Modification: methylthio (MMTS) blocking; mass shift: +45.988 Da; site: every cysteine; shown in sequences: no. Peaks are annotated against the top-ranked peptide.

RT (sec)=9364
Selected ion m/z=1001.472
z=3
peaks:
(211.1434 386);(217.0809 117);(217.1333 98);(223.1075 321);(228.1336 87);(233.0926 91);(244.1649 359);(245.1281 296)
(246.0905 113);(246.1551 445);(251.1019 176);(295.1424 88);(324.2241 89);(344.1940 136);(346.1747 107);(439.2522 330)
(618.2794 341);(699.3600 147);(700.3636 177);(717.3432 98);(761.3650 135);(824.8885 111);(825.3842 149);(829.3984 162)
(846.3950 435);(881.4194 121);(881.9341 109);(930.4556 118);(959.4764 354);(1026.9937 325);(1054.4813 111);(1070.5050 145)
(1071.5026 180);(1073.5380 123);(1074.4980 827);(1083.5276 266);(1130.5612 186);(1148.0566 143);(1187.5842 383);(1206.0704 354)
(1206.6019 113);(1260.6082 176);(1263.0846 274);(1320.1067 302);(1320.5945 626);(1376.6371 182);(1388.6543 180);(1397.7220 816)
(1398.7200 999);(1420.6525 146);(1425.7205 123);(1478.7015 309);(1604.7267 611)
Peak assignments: 824.8885 -> y13^2, 1026.9937 -> y16^2 +YQL, 1083.5276 -> y17^2 +I, 1148.0566 -> y18^2 +E, 1263.0846 -> y20^2 +DD, 1320.1067 -> y21^2 +N, 1376.6371 -> y22^2 +L, 251.1019 -> b2 +YS, 233.0926 -> b2-H2O, 346.1747 -> b3-H2O, 223.1075 -> a2, 825.3842 -> y13^2 iso1
Peptide call: YSLNDDEIYQLACRDEQEQIELIR
Probability correct: 90%
Runners-up: none close
Modified residues: only the fixed ones
Chemical formula: C127H200N34O46S2
Bond coverage: 7 of 23
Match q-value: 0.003
Taxon: Saccharomyces cerevisiae
Observed mass: 3001.394 Da

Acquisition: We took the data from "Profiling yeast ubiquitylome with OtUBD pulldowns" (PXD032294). Organism of origin: Saccharomyces cerevisiae. Experimental condition: material: whole cell lysate, affinity pulldown eluate; medium: YPD; time: mid-exponential phase. The protein sample was treated with trypsin for digestion. Acquired on Q Exactive.